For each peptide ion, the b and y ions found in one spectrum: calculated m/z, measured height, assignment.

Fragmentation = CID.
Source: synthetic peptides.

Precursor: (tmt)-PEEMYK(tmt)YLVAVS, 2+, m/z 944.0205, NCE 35
- 456.266	3 b2
- 585.308	4 b3
- 586.350	1 y8^2
- 618.839	6 b6^2
- 700.370	18 b7^2
- 716.349	2 b4
- 756.912	31 b8^2
- 806.446	69 b9^2
- 841.965	100 b10^2
- 879.412	2 b5
- 891.499	62 b11^2
- 1008.629	1 y7
- 1171.692	1 y8
- 1302.733	1 y9
- 1431.776	2 y10

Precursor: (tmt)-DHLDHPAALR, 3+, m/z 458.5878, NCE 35
- 175.119	14 y1
- 241.632	2 b2^2
- 264.169	32 y5^2
- 288.203	3 y2
- 298.174	2 b3^2
- 332.698	23 y6^2
- 345.197	21 b1
- 355.687	29 b4^2
- 359.240	12 y3
- 390.212	6 y7^2
- 424.217	68 b5^2
- 430.277	44 y4
- 446.754	49 y8^2
- 472.743	3 b6^2
- 482.256	12 b2
- 508.262	6 b7^2
- 515.283	16 y9^2
- 527.330	100 y5
- 543.780	8 b8^2
- 595.340	10 b3
- 600.322	15 b9^2
- 664.389	13 y6
- 710.367	37 b4
- 779.416	4 y7
- 847.426	9 b5

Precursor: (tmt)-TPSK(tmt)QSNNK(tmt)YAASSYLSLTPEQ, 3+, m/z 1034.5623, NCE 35
- 373.172	9 y3
- 474.219	3 y4
- 837.001	2 b9^2
- 872.561	3 b4
- 918.533	4 b10^2
- 954.051	6 b11^2
- 989.570	9 b12^2
- 1000.619	1 b5
- 1076.602	2 b14^2
- 1158.134	10 b15^2
- 1201.694	2 b7
- 1214.676	20 b16^2
- 1258.192	14 b17^2
- 1314.734	22 b18^2
- 1315.737	4 b8
- 1365.257	100 b19^2
- 1386.234	2 y21^2
- 1478.305	1 b21^2